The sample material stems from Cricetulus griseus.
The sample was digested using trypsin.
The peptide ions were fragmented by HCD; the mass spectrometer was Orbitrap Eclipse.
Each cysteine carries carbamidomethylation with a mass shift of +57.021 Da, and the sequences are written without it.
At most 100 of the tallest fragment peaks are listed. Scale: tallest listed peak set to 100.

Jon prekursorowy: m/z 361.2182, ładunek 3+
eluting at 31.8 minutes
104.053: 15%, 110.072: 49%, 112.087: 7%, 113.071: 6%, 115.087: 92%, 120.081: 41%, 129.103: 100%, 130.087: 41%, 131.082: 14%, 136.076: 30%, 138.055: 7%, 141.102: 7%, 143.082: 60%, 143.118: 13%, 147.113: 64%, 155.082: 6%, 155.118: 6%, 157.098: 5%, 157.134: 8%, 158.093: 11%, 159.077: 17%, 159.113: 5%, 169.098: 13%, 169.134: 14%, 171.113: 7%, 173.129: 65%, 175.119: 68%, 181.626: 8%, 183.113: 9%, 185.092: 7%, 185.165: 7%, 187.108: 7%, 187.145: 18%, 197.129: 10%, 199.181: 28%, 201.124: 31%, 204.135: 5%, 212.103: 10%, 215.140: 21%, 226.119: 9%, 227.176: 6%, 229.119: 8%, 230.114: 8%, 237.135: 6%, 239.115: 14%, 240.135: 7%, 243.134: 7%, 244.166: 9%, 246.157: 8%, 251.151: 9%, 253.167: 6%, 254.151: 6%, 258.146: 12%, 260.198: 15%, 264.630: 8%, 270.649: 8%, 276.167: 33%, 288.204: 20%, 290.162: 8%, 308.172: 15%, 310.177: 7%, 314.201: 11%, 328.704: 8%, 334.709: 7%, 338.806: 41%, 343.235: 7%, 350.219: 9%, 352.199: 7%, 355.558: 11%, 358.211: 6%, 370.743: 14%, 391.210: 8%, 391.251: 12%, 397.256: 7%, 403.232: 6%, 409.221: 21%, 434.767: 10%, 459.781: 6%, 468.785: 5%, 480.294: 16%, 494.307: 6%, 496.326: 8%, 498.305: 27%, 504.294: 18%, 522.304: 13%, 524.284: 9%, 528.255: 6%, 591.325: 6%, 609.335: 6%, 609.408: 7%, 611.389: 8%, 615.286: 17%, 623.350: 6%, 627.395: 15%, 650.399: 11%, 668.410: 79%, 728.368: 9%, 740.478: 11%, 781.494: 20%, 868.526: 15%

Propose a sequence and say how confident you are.
AAASLGIHTIK
Confidence in the match: 99%

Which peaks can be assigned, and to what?
147.113 (y1), 260.198 (y2), 498.305 (y4), 611.389 (y5), 668.410 (y6), 334.709 (y6++), 781.494 (y7), 391.251 (y7++), 868.526 (y8), 434.767 (y8++), 143.082 (b2), 129.103 (y1-H2O), 130.087 (y1-NH3), 343.235 (y3-H2O), 480.294 (y4-H2O), 650.399 (y6-H2O), 352.199 (b8-H2O++), 115.087 (a2), 212.103 (internal AAS-H2O), 230.114 (internal AAS), 240.135 (internal SLG-H2O), 258.146 (internal SLG), 308.172 (internal GIH), 409.221 (internal GIHT), 110.072 (imm H)

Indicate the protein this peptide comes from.
aldehyde dehydrogenase (NAD(+)) (H671_4g11405, A0A061IA65), residues 220 to 230; the same sequence is also encoded elsewhere (other genes: 1).

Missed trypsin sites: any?
Count: 0.

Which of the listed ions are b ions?
b2.

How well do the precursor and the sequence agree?
Compared with the calculated m/z (361.2170), the error amounts to +3.3 ppm.